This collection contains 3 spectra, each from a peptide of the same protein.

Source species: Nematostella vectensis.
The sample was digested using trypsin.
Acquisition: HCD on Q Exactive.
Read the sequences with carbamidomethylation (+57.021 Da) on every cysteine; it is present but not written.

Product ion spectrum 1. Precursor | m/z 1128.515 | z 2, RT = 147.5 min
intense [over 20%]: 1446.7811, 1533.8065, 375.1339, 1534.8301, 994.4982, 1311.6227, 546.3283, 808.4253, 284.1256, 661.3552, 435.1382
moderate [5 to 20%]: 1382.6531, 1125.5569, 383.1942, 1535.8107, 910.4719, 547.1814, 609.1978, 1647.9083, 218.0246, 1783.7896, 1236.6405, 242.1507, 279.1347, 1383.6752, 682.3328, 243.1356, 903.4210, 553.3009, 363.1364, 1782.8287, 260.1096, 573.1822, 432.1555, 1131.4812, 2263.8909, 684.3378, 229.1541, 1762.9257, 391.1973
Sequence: VDCVGDDIAWMWFDKTGQL
Assignment confidence: 0.99
Annotated peaks: 375.1339 = b3, 994.4982 = y8, 1311.6227 = y10, 546.3283 = y5, 808.4253 = y7, 661.3552 = y6, 1382.6531 = y11, 1125.5569 = y9, 242.1507 = y2-H2O, 243.1356 = y2-NH3, 1782.8287 = y15, 432.1555 = DCVG internal, 1131.4812 = b10, 391.1973 = FDK internal

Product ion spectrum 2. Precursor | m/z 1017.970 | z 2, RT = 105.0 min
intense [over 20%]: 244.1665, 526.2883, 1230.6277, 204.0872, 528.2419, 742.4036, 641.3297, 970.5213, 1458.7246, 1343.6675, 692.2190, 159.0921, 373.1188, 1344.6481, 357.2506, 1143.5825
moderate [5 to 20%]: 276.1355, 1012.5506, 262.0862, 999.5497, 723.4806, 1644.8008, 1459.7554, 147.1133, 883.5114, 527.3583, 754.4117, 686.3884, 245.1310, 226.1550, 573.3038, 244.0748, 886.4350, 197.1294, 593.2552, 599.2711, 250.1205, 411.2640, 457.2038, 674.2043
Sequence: CTEGEDISMECPVGLIPK
Assignment confidence: 0.99
Annotated peaks: 244.1665 = y2, 1230.6277 = y11, 1458.7246 = y13, 692.2190 = b6, 373.1188 = b3-H2O, 357.2506 = y3, 1143.5825 = y10, 1012.5506 = y9, 262.0862 = b2, 723.4806 = y7, 1644.8008 = y15, 147.1133 = y1, 883.5114 = y8, 527.3583 = y5, 226.1550 = y2-H2O, 244.0748 = b2-H2O, 197.1294 = PV internal, 674.2043 = b6-H2O

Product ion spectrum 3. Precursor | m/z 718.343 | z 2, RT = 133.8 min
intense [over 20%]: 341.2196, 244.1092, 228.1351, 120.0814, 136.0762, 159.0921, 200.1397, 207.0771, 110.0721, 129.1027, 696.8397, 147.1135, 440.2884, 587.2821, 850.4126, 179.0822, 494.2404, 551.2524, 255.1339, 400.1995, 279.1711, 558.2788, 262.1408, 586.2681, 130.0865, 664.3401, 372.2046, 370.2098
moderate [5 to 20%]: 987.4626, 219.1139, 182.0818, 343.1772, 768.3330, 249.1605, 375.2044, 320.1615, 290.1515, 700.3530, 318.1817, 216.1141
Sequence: [Carbamyl]-YLEHWLSMADK
Assignment confidence: 0.90
Annotated peaks: 136.0762 = imm(Y), 159.0921 = imm(W), 207.0771 = b1, 110.0721 = imm(H), 129.1027 = y1-H2O, 147.1135 = y1, 850.4126 = y7, 179.0822 = a1, 494.2404 = y8++, 551.2524 = y5, 262.1408 = y2, 586.2681 = b4, 130.0865 = y1-NH3, 664.3401 = y6, 320.1615 = b2

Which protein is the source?
phosphoenolpyruvate carboxykinase (GTP) (NEMVEDRAFT_v1g103590, A7S418).

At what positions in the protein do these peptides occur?
VDCVGDDIAWMWFDKTGQL (301-319), YLEHWLSMADK (489-499), CTEGEDISMECPVGLIPK (542-559).

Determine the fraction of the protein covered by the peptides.
48 of 622 residues covered (8%).